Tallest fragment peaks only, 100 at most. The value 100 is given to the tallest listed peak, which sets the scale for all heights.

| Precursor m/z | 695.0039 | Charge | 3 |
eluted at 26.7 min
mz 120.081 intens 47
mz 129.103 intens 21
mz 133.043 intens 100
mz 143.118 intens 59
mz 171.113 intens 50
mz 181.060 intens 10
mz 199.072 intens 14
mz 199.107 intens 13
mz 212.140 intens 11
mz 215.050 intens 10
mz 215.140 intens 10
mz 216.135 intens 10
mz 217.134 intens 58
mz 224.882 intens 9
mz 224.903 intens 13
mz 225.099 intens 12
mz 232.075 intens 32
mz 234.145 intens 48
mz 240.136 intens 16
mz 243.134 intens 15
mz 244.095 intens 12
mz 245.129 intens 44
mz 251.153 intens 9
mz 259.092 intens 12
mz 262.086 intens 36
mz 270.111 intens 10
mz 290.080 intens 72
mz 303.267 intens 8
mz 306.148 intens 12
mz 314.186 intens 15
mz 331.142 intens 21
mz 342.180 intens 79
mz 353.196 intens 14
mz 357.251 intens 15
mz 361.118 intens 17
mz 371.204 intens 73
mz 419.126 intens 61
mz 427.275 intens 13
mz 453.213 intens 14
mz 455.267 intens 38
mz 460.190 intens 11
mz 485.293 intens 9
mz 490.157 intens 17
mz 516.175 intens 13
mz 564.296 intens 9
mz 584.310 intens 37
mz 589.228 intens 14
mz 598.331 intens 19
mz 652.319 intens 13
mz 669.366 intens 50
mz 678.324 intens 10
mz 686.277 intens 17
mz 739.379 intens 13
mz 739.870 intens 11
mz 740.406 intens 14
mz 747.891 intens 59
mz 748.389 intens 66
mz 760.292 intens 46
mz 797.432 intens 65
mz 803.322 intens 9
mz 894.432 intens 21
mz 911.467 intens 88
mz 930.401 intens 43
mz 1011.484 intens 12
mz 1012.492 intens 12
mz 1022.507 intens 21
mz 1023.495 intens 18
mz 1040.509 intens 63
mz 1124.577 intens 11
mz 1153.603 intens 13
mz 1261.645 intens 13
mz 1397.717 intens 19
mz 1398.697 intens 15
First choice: VAC(cam)EEPPFIENGAANLHSK
ID confidence: 99%
Next best: none
Molecular formula: C90H139N25O30S
Monoisotopic mass: 2081.9840 Da
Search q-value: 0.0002
Protein's organism: Homo sapiens
Neutral mass: 2081.990 Da
Ion assignments: 120.081 (imm F); 129.103 (y1-H2O); 133.043 (imm C(cam)); 143.118 (a2); 171.113 (b2); 215.140 (IE-CO internal); 216.135 (y2-H2O); 217.134 (PF-CO internal); 225.099 (HS internal); 232.075 (AC(cam) internal); 234.145 (y2); 243.134 (IE internal); 244.095 (EN internal); 245.129 (PF internal); 259.092 (EE internal); 262.086 (C(cam)E-CO internal); 290.080 (C(cam)E internal); 331.142 (b3); 342.180 (PPF internal); 353.196 (y3-H2O); 361.118 (AC(cam)E internal); 371.204 (y3); 419.126 (C(cam)EE internal); 455.267 (PPFI internal); 460.190 (b4); 490.157 (AC(cam)EE internal); 516.175 (C(cam)EEP internal); 584.310 (PPFIE internal); 589.228 (b5); 598.331 (y5); 669.366 (y6); 686.277 (b6); 739.379 (y14-NH3^2); 740.406 (y7); 747.891 (y14^2); 748.389 (y14^2 iso1); 797.432 (y8); 894.432 (y9-NH3); 911.467 (y9); 930.401 (b8); 1022.507 (y10-H2O); 1023.495 (y10-NH3); 1040.509 (y10); 1153.603 (y11); 1397.717 (y13)

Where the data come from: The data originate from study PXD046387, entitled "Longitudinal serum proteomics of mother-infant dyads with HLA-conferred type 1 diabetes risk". Sampled organism(s): Homo sapiens. Conditions of this sample: material: serum; clinical group: HLA-conferred type 1 diabetes risk. Protein cleavage by trypsin. Spectra from Q Exactive HF, fragmentation method HCD.